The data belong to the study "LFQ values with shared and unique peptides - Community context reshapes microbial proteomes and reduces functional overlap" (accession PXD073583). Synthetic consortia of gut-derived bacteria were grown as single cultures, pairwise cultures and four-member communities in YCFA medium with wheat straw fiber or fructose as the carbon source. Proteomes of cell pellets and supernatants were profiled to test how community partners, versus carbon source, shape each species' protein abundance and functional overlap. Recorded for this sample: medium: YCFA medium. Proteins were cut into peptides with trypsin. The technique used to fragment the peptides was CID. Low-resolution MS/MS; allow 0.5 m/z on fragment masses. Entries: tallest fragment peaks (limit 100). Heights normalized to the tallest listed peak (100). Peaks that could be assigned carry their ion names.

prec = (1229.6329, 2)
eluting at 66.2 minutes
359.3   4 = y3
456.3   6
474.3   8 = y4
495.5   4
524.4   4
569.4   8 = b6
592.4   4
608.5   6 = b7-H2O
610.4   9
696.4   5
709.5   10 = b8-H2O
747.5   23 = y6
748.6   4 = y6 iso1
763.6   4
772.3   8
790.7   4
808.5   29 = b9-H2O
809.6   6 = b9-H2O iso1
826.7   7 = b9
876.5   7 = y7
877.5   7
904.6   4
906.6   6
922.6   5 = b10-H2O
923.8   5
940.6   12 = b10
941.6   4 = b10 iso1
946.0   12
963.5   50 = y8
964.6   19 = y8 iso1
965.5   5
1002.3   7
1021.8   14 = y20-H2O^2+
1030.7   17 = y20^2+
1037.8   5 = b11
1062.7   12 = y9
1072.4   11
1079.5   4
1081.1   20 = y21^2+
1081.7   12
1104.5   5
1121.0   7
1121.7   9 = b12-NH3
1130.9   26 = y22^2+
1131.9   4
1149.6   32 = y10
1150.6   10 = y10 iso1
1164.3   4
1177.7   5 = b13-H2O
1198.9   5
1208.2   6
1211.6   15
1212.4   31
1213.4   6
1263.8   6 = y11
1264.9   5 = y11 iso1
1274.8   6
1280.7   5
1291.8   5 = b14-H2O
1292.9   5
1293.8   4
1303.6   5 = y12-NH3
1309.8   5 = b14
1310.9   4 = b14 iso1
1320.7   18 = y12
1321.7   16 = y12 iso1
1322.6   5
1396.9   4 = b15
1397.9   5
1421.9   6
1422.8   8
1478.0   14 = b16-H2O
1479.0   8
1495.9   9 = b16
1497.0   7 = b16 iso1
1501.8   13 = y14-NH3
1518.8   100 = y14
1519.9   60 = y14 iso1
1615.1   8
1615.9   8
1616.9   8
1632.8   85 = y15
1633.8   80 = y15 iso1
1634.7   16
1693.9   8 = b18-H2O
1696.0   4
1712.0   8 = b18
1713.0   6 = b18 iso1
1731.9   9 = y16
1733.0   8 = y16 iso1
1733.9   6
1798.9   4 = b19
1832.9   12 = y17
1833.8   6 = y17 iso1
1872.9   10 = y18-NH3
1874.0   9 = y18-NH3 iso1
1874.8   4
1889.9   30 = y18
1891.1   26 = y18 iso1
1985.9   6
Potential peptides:
#1 VVVTGIGTVNPTGNSVSESWDAIR (99%)
PTMs: none
Elemental formula: C106H172N30O37
Precursor error: +0.5 ppm
Protein match: 3-oxoacyl-[acyl-carrier-protein] synthase 2 (SAMN02745229_03178, A0A1M6BL05)
Residues whose order the peaks leave open: G5-I6, A22-R24